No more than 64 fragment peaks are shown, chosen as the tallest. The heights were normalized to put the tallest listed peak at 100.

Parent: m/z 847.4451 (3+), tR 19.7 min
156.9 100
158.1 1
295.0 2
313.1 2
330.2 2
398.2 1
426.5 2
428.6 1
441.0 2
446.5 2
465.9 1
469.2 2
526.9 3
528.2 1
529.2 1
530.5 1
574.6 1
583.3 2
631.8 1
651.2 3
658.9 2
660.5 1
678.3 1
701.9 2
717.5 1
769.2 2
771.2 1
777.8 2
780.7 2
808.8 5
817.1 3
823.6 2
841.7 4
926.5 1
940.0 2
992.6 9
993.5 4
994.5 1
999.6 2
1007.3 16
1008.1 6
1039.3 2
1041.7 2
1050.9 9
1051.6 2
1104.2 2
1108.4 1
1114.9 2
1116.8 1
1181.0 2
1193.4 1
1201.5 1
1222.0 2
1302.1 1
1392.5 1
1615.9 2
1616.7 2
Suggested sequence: PSQQSPAQTPAQQAKPVAQQPGPAK
Certainty: good
Alternatives: none found
Calculated monoisotopic mass: 2539.3143 Da | Error: -0.3 ppm | Matched intensity: 69% | Backbone bonds with an ion: 8 of 24 | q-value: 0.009 | Protein's organism: Mus musculus | Neutral mass: 2539.313 Da
Matched peaks: a(2) (156.9), y(20)++ (1007.3), y(21)++ (1050.9), y(10) (992.6), y(16)++ (808.8), y(10) isotope (993.5), parent-H2O+++ (841.7), y(5) (469.2), b(3) (313.1), y(16) (1615.9), y(21)-H2O++ (1041.7), y(22)++ (1114.9), b(16)++ (823.6), y(24)++ (1222.0)

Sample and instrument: Organism of origin: Mus musculus. Recorded for this sample: strain: Swiss; material: brain synaptic membrane fraction; time: postnatal day 15. Protein cleavage by trypsin. Spectra from Orbitrap Fusion, fragmentation method HCD. Fragment masses are of low resolution, good to about 0.5 m/z.